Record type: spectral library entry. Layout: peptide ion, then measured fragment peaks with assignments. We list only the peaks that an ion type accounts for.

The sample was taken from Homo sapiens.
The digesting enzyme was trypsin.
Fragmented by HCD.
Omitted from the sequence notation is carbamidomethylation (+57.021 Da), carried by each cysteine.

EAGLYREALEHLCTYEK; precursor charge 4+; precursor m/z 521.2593
102.055 469 a1
110.072 511 H immonium
129.102 490 y1-H2O
130.086 225 y1-NH3
136.076 682 Y immonium
147.113 337 y1
173.092 187 a2
183.076 396 b2-H2O
475.723 151 y7^2+
516.918 122 y12^3+
571.274 999 y13^3+
608.971 87 y14^3+
609.301 149 y14^3+ isotope
627.976 769 y15^3+
651.658 81 y16^3+
700.292 146 y5
813.381 174 y6
Confidence: 0.99